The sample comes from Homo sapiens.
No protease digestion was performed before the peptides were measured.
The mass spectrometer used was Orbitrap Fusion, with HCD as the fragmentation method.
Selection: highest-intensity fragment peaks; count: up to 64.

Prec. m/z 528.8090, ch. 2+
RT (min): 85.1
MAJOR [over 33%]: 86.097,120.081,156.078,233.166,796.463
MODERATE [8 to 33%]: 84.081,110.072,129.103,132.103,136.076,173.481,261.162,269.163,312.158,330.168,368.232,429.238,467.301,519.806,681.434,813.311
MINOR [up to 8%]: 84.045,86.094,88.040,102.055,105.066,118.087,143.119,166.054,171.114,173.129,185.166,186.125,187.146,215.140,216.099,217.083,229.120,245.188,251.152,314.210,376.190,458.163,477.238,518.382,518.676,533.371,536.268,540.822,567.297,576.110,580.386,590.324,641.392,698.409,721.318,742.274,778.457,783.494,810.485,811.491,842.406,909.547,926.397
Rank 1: FLDTLVVLH [0.99]
PTMs: none
Calculated monoisotopic mass: 1055.6015 Da
Precursor error: +1.8 ppm
Cleavages seen: 8 of 8
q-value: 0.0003
Observed mass: 1055.603 Da
Order not shown by the fragments: none
Marked peaks:
86.097: imm L/I
88.040: imm D
110.072: imm H
120.081: imm F
156.078: y(1)
187.146: int. TL-CO
215.140: int. TL
217.083: int. DT
229.120: int. LD
233.166: a(2)
251.152: y(2)-H2O
261.162: b(2)
269.163: y(2)
312.158: int. LDT-H2O
314.210: int. TLV
330.168: int. LDT
368.232: y(3)
376.190: b(3)
429.238: int. DTLV
467.301: y(4)
477.238: b(4)
519.806: parent-H2O++
580.386: y(5)
590.324: b(5)
681.434: y(6)
778.457: y(7)-H2O
796.463: y(7)
909.547: y(8)